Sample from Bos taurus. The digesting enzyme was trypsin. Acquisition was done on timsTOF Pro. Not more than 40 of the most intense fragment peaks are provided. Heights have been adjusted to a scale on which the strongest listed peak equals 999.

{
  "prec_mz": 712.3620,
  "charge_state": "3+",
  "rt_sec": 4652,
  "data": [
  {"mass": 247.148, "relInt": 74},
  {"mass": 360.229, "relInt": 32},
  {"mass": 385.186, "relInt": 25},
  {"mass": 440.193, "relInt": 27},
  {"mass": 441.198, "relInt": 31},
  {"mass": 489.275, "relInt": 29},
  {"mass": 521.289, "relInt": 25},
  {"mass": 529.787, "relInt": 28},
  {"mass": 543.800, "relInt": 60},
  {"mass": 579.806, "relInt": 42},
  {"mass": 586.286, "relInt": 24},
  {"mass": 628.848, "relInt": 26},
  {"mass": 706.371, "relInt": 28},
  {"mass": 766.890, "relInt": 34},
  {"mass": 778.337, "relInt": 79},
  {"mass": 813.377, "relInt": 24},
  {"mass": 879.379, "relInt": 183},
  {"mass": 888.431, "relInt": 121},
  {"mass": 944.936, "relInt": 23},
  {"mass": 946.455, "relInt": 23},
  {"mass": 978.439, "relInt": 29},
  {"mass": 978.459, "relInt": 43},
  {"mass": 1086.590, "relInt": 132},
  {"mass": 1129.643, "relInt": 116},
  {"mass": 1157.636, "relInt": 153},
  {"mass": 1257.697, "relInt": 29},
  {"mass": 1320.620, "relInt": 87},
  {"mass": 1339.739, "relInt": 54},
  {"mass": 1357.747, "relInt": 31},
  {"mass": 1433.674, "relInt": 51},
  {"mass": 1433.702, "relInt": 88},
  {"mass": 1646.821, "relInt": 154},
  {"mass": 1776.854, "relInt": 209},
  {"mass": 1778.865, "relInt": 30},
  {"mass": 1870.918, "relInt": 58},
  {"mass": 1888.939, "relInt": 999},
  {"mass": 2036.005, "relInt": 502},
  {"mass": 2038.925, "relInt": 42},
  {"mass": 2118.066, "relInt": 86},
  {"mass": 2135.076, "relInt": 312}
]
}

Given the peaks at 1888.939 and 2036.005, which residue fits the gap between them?
Subtraction gives 147.066, which matches the residue mass of phenylalanine (F) (147.068).

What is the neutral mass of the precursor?
2134.064 Da = 3 × (m/z − 1.00728).

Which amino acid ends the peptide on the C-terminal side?
Lysine, symbol K.

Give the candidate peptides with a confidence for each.
VFLENVIRDAVTYMEHAK [probable, 90%]

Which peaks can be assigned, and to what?
247.148 [b2+]; 360.229 [b3+]; 489.275 [b4+]; 543.800 [b9++]; 586.286 [b5-NH3+]; 628.848 [b11++]; 706.371 [prec-H2O+++]; 766.890 [y13++]; 778.337 [y6+]; 879.379 [y7+]; 888.431 [y15++]; 978.459 [y8+]; 1086.590 [b9+]; 1157.636 [b10+]; 1320.620 [y11+]; 1339.739 [b12-H2O+]; 1357.747 [b12+]; 1433.702 [y12+]; 1646.821 [y14+]; 1870.918 [y16-H2O+]; 1888.939 [y16+]; 2036.005 [y17+]; 2135.076 [prec+]